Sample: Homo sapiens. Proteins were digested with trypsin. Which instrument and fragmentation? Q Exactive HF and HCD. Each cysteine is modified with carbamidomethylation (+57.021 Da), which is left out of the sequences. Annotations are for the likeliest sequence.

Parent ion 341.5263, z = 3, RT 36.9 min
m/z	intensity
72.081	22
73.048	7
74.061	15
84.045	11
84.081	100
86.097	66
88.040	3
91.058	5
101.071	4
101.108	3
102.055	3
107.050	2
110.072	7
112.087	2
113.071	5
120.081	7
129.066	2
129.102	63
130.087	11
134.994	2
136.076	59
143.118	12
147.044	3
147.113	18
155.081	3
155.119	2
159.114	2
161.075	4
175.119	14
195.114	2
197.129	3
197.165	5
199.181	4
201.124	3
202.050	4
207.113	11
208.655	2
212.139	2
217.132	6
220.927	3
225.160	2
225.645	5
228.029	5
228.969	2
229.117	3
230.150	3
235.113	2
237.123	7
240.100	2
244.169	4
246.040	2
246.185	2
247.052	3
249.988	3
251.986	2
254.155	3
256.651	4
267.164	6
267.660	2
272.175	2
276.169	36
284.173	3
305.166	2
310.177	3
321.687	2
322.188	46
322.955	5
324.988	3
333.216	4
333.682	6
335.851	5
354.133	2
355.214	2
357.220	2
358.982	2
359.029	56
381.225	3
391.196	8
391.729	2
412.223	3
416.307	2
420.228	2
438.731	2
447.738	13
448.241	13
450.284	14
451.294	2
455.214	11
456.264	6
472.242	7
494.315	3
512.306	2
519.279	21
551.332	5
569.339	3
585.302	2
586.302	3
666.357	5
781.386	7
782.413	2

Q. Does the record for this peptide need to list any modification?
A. Nope.

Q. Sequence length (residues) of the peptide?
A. It contains 8 residues.

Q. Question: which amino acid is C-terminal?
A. Residue: arginine (R).

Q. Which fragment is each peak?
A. {"175.119": "y1", "322.188": "y2", "450.284": "y3", "225.645": "y3 2+", "551.332": "y4", "276.169": "y4 2+", "666.357": "y5", "333.682": "y5 2+", "781.386": "y6", "391.196": "y6 2+", "447.738": "y7 2+", "472.242": "b4", "217.132": "y3-NH3 2+", "267.164": "y4-H2O 2+", "438.731": "y7-H2O 2+", "225.160": "b2-NH3", "455.214": "b4-NH3", "101.108": "a1", "335.851": "prec-NH3 3+", "74.061": "immonium T", "84.081": "immonium K-NH3", "86.097": "immonium L/I", "88.040": "immonium D", "112.087": "immonium R-NH3", "120.081": "immonium F", "448.241": "y7 2+ iso1"}

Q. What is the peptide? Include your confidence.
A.
1) KLDDTKFR (prob. 0.99)

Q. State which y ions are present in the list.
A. y1, y2, y3, y4, y5, y6 and y7.

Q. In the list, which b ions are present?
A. b4.